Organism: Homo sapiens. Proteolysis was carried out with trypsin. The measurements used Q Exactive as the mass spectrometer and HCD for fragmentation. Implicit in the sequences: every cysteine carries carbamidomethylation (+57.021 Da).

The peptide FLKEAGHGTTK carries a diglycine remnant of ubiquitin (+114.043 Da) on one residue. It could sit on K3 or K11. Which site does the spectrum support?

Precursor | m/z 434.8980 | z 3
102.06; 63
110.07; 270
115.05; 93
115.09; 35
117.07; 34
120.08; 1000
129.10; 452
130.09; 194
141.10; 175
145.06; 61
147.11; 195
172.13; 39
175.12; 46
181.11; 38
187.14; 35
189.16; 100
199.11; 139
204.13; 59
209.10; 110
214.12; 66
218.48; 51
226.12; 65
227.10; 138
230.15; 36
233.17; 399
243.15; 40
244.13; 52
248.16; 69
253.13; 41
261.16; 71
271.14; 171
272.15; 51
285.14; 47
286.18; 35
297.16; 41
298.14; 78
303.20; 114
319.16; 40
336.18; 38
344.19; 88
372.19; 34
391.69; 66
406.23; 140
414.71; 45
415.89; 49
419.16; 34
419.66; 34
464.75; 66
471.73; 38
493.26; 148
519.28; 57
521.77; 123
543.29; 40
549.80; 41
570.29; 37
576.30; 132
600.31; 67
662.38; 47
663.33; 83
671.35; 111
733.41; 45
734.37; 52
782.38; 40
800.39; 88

K3 is the modified position, so the peptide reads FLK(gg)EAGHGTTK. The site that agrees with y1+ at 147.11, y4+ at 406.23 and y7+ at 671.35 is K3 and not K11.

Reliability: almost certain, 99%
Fragment matches: E immonium at 102.06; H immonium at 110.07; F immonium at 120.08; y1-H2O+ at 129.10; y1-NH3+ at 130.09; y1+ at 147.11; y2-H2O+ at 230.15; a2+ at 233.17; b2-H2O+ at 243.15; y2+ at 248.16; b2+ at 261.16; y5++ at 272.15; y7++ at 336.18; b6-NH3++ at 372.19; y8-H2O++ at 391.69; y4+ at 406.23; y9++ at 521.77; y5+ at 543.29; y6+ at 600.31; y7+ at 671.35; y8-H2O+ at 782.38; y8+ at 800.39